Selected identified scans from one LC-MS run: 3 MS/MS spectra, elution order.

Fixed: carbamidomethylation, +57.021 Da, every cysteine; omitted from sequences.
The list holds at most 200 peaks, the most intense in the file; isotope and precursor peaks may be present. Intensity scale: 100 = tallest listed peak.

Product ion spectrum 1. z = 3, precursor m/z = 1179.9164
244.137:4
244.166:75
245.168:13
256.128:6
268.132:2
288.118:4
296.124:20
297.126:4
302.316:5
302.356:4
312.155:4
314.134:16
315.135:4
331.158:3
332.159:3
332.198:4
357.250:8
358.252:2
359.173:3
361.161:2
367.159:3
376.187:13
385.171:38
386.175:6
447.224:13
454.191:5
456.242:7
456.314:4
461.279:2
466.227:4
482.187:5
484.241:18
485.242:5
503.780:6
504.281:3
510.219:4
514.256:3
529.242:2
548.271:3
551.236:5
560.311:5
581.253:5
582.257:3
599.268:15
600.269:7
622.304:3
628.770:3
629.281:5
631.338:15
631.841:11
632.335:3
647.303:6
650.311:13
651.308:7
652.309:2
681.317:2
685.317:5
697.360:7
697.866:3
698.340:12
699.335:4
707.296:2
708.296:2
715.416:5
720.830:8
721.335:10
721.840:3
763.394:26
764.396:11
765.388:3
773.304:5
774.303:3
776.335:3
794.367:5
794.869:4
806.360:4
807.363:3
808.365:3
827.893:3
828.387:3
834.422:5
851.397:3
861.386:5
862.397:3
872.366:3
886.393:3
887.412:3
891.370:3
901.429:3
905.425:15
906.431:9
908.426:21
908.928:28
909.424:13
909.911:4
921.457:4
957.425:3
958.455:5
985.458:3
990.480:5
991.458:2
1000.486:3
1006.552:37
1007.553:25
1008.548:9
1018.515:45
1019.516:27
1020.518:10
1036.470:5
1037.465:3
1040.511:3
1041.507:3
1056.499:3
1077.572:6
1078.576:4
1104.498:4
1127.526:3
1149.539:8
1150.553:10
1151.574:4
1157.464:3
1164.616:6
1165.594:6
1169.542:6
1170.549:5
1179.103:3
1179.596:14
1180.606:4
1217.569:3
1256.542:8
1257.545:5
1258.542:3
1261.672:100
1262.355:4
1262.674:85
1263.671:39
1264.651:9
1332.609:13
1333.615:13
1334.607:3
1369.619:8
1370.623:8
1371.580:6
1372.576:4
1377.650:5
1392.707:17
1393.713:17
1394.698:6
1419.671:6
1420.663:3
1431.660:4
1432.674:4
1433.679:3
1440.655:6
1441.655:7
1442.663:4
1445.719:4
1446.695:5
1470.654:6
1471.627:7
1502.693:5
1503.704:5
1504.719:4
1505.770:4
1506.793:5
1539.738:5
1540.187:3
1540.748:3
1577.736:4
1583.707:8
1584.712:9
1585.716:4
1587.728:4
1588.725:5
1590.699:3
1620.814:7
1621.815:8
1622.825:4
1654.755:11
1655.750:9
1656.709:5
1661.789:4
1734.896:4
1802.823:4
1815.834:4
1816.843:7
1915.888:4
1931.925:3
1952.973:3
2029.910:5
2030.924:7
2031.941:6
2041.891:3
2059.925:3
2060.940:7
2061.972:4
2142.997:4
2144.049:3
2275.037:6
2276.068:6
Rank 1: DVPSEAVYEDEHVLAFLDIMPSAPGHCVVIPK with an M+3 precursor
Certainty: 99%
Close rivals: none in contention
Monoisotopic mass: 3533.7211 Da
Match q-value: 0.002
Marked peaks:
m/z 244.166: y2+
m/z 245.168: y2+ isotope
m/z 256.128: int. PSA
m/z 288.118: int. SEA
m/z 296.124: int. PSE-H2O
m/z 297.126: int. PSE-H2O isotope
m/z 312.155: b3+
m/z 314.134: int. PSE
m/z 315.135: int. PSE isotope
m/z 332.198: int. LAF
m/z 357.250: y3+
m/z 358.252: y3+ isotope
m/z 359.173: int. CVV
m/z 376.187: int. FLD
m/z 385.171: int. PSEA
m/z 386.175: int. PSEA isotope
m/z 447.224: int. AFLD
m/z 456.314: y4+
m/z 484.241: int. PSEAV
m/z 485.242: int. PSEAV isotope
m/z 503.780: y9++
m/z 504.281: y9++ isotope
m/z 510.219: b5-H2O+
m/z 551.236: int. PGHCV
m/z 581.253: b6-H2O+
m/z 582.257: b6-H2O+ isotope
m/z 599.268: b6+
m/z 600.269: b6+ isotope
m/z 631.338: y12++
m/z 631.841: y12++ isotope
m/z 647.303: int. PSEAVY
m/z 650.311: int. PGHCVV
m/z 651.308: int. PGHCVV isotope
m/z 652.309: int. PGHCVV 2nd isotope
m/z 698.340: b7+
m/z 715.416: y6+
m/z 827.893: b15++
m/z 828.387: b15++ isotope
m/z 861.386: b8+
m/z 862.397: b8+ isotope
m/z 901.429: b16++
m/z 1006.552: y9+
m/z 1007.553: y9+ isotope
m/z 1077.572: y10+
m/z 1078.576: y10+ isotope
m/z 1164.616: y11+
m/z 1261.672: y12+
m/z 1262.674: y12+ isotope
m/z 1263.671: y12+ 2nd isotope
m/z 1264.651: y23-NH3++
m/z 1371.580: b12+
m/z 1372.576: b12+ isotope
m/z 1392.707: y13+
m/z 1393.713: y13+ isotope
m/z 1470.654: b13+
m/z 1505.770: y14+
m/z 1540.187: b28++
m/z 1583.707: b14+
m/z 1584.712: b14+ isotope
m/z 1585.716: b14+ 2nd isotope
m/z 1620.814: y15+
m/z 1621.815: y15+ isotope
m/z 1622.825: y15+ 2nd isotope
m/z 1654.755: b15+
m/z 1655.750: b15+ isotope
m/z 2029.910: b18+
m/z 2030.924: b18+ isotope
m/z 2031.941: b18+ 2nd isotope
m/z 2142.997: b19+

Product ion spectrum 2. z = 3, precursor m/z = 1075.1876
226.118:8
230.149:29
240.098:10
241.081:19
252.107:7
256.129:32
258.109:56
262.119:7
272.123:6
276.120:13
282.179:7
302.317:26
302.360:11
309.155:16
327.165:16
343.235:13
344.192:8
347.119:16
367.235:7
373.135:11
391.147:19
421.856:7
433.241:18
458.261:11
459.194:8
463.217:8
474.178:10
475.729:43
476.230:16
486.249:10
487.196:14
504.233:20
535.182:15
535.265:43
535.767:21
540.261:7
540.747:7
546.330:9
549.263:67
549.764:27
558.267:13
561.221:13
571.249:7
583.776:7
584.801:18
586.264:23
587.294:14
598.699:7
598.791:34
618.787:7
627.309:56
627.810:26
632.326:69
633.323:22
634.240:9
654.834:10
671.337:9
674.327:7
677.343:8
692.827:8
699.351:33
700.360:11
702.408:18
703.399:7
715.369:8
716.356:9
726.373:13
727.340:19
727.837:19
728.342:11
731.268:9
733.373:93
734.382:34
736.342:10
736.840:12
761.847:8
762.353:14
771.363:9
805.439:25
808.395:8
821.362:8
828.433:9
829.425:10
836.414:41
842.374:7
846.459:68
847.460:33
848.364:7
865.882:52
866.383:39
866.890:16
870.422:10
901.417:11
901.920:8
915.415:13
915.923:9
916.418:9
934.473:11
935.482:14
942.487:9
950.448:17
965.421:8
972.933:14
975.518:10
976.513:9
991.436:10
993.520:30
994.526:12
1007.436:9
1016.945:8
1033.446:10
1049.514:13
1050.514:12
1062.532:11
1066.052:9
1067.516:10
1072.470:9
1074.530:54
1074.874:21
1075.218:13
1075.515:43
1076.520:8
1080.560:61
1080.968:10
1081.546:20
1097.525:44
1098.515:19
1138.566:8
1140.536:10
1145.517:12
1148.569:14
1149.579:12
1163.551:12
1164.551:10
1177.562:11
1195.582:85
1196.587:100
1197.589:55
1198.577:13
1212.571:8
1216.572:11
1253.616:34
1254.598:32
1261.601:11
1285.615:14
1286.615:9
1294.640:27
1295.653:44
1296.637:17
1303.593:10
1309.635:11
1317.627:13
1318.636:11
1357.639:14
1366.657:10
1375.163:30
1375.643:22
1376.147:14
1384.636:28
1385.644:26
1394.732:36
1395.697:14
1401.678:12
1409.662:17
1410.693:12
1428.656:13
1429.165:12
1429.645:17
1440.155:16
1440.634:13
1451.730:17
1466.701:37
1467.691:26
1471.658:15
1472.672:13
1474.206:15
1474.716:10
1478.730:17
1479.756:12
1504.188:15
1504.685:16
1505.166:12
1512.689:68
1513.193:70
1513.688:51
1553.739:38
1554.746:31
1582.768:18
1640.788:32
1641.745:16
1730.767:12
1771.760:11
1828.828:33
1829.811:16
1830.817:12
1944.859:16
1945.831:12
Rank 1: VVPASACVIHNFVGMSSGDVDSFLTKLDEQ with an M+1 precursor
Certainty: 99%
Close rivals: none in contention
Monoisotopic mass: 3221.5373 Da
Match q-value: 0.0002
Marked peaks:
m/z 230.149: int. TK
m/z 252.107: int. HN
m/z 256.129: int. PAS
m/z 258.109: y2-H2O+
m/z 262.119: int. NF
m/z 272.123: int. GDV
m/z 276.120: y2+
m/z 327.165: int. PASA
m/z 343.235: int. LTK
m/z 347.119: int. SSGD
m/z 367.235: b4+
m/z 373.135: y3-H2O+
m/z 391.147: y3+
m/z 458.261: int. TKLD
m/z 463.217: int. DSFL
m/z 487.196: y4-NH3+
m/z 504.233: y4+
m/z 586.264: int. PASACV
m/z 632.326: y5+
m/z 715.369: y6-H2O+
m/z 716.356: y6-NH3+
m/z 726.373: b14++
m/z 733.373: y6+
m/z 734.382: y6+ isotope
m/z 828.433: y7-H2O+
m/z 829.425: y7-NH3+
m/z 846.459: y7+
m/z 847.460: y7+ isotope
m/z 870.422: b17-NH3++
m/z 975.518: y8-H2O+
m/z 976.513: y8-H2O+ isotope
m/z 993.520: y8+
m/z 994.526: y8+ isotope
m/z 1062.532: y9-H2O+
m/z 1080.560: y9+
m/z 1148.569: b11+
m/z 1149.579: b11+ isotope
m/z 1163.551: y21++
m/z 1177.562: y10-H2O+
m/z 1195.582: y10+
m/z 1196.587: y10+ isotope
m/z 1197.589: y10+ 2nd isotope
m/z 1294.640: y11+
m/z 1295.653: b12+
m/z 1394.732: b13+
m/z 1409.662: y12+
m/z 1428.656: y26++
m/z 1429.165: y26++ isotope
m/z 1451.730: b14+
m/z 1466.701: y13+
m/z 1474.206: b28++
m/z 1474.716: b28++ isotope
m/z 1504.188: y28-NH3++
m/z 1504.685: y28-NH3++ isotope
m/z 1512.689: y28++
m/z 1513.193: y28++ isotope
m/z 1513.688: y28++ 2nd isotope
m/z 1553.739: y14+
m/z 1554.746: y14+ isotope
m/z 1582.768: b15+
m/z 1640.788: y15+
m/z 1828.828: y17+

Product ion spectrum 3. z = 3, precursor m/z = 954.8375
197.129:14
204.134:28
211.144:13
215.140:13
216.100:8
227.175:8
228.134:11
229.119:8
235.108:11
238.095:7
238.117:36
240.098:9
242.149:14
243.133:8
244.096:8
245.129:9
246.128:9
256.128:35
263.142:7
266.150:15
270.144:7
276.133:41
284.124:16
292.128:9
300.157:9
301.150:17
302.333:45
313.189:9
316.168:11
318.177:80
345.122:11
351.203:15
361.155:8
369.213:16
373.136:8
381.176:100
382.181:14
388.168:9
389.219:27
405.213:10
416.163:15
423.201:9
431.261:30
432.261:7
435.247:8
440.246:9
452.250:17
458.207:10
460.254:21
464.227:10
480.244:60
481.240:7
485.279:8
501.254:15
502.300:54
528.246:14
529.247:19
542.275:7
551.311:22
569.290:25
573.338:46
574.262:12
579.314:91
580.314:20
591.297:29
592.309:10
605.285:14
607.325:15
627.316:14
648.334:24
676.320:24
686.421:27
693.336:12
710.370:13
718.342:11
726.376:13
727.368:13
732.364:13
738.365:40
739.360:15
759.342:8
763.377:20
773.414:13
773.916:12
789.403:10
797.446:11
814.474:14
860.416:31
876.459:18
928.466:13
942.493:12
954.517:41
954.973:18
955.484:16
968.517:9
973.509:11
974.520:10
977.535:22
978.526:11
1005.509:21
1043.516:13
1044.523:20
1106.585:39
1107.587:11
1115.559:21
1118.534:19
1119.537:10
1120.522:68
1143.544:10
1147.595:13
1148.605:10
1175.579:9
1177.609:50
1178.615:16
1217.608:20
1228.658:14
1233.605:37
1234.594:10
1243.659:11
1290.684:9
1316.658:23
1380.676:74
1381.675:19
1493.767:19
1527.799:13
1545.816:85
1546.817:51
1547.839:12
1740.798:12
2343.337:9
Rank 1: FQLAMFPPADVVPGTLAEYQLAAINGK with an M+1 precursor
Certainty: 99%
Close rivals: none in contention
Monoisotopic mass: 2860.4833 Da
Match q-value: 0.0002
Marked peaks:
m/z 204.134: y2+
m/z 238.117: int. PGT-H2O
m/z 256.128: int. PGT
m/z 266.150: int. PPA
m/z 276.133: b2+
m/z 284.124: int. PAD
m/z 301.150: y3-NH3+
m/z 313.189: int. QLA
m/z 316.168: int. LAM
m/z 318.177: y3+
m/z 369.213: int. PGTL
m/z 381.176: int. PPAD
m/z 382.181: int. PPAD isotope
m/z 389.219: b3+
m/z 405.213: int. YQL
m/z 431.261: y4+
m/z 432.261: a4+
m/z 460.254: b4+
m/z 480.244: int. PPADV
m/z 485.279: y5-NH3+
m/z 502.300: y5+
m/z 569.290: int. PGTLAE
m/z 573.338: y6+
m/z 574.262: b5-NH3+
m/z 579.314: int. PPADVV
m/z 580.314: int. PPADVV isotope
m/z 591.297: b5+
m/z 686.421: y7+
m/z 710.370: a6+
m/z 738.365: b6+
m/z 773.414: y15++
m/z 773.916: y15++ isotope
m/z 797.446: y8-NH3+
m/z 814.474: y8+
m/z 977.535: y9+
m/z 1106.585: y10+
m/z 1107.587: y10+ isotope
m/z 1118.534: b10+
m/z 1119.537: b10+ isotope
m/z 1177.609: y11+
m/z 1178.615: y11+ isotope
m/z 1217.608: b11+
m/z 1290.684: y12+
m/z 1316.658: b12+
m/z 1527.799: y15-H2O+
m/z 1545.816: y15+
m/z 1546.817: y15+ isotope

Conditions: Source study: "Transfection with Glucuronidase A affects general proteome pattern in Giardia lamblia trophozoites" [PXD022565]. Source organism: Giardia duodenalis assemblage B. Experimental condition: strain: WBC6; material: trophozoites; genotype: wild type (untransfected); medium: modified TYI-S-33. The digestion used trypsin. The instrument in this experiment was Q Exactive HF; ions were fragmented by HCD.